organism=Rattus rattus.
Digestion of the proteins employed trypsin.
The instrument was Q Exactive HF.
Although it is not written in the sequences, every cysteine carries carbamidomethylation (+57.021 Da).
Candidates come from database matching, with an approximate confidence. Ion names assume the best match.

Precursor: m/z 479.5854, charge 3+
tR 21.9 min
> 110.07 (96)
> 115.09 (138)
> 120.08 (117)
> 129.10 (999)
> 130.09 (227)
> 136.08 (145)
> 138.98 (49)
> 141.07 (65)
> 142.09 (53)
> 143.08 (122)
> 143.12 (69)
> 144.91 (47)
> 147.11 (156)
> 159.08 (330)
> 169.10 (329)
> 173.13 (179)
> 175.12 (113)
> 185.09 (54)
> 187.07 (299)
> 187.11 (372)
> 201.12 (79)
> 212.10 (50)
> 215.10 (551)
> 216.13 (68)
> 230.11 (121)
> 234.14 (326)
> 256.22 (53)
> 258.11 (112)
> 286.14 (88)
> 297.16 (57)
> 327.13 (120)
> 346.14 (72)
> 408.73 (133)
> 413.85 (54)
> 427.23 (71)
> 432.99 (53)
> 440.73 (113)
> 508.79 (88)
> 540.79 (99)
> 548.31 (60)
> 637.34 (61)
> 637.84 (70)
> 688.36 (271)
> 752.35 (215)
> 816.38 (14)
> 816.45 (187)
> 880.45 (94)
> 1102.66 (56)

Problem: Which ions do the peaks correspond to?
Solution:
129.10	y1-H2O
130.09	y1-NH3
147.11	y1
187.11	a2
212.10	internal-AAS-H2O
215.10	b2
216.13	y2-H2O
230.11	internal-AAS
234.14	y2
258.11	internal-DAA
286.14	b3
408.73	y8-CH4SO++
440.73	y8++
508.79	y10-CH4SO++
540.79	y10++
548.31	y5
688.36	y7-CH4SO
752.35	y7
816.45	y8-CH4SO
880.45	y8

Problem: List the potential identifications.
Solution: VDAASLKGM[+15.9949]SNLSK - very strong

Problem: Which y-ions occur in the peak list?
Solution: y1, y2, y5, y7, y8 and y10.